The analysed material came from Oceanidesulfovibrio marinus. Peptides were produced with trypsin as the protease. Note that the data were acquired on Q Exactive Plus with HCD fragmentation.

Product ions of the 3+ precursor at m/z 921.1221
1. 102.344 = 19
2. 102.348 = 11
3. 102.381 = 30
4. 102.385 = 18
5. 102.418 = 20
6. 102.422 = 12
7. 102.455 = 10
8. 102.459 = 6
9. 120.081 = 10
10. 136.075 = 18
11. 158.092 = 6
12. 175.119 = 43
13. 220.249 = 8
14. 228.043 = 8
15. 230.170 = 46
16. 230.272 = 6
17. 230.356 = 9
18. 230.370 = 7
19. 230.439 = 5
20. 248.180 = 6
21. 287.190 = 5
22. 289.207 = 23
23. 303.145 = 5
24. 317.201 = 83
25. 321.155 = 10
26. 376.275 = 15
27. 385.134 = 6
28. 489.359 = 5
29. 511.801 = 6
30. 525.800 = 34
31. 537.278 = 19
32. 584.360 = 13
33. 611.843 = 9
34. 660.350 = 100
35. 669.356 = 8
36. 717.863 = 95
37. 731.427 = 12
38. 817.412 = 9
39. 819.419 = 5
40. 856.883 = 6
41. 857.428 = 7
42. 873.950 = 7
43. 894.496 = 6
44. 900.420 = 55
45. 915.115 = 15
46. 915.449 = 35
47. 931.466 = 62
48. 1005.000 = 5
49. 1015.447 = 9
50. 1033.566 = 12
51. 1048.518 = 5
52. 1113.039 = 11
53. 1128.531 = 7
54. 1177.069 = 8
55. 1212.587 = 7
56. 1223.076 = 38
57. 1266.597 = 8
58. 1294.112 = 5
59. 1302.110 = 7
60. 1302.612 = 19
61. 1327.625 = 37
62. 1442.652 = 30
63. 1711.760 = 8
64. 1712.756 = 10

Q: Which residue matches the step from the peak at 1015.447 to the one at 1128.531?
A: Here the gap is 113.084, a match for leucine or isoleucine (L/I) with its residue mass of 113.084.

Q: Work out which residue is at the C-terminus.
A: R (arginine).

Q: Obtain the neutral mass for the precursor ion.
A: The neutral mass is 2760.344 Da, from (m/z − 1.00728) × 3.

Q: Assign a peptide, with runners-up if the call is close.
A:
1. [TMT6plex]-SPGLFYRPGDDAQLDFSEQAYR, probability 0.99

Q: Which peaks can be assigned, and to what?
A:
y1 175.119
y4 537.278
y7 900.420
y8 1015.447
y9 1128.531
y11 1327.625
y12 1442.652
y15 1711.760
y21^2 1223.076
b1 317.201
b4 584.360
b5 731.427
b6 894.496
b7^2 525.800
b10^2 660.350
b11^2 717.863
b13^2 817.412
b14^2 873.950
b15^2 931.466
b16^2 1005.000
b17^2 1048.518
b18^2 1113.039
b19^2 1177.069
b20^2 1212.587
b21^2 1294.112
y1-NH3 158.092
y2-NH3 321.155
b7-NH3 1033.566
a1 289.207
precursor-H2O^3 915.115
precursor-NH3^3 915.449
internal PGDD 385.134
immonium F 120.081
immonium Y 136.075
intact tag 230.170
y15 iso1 1712.756

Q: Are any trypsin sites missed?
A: It has none.

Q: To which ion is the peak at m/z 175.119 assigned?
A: m/z 175.119 is y1: the last residue (R), charge 1+.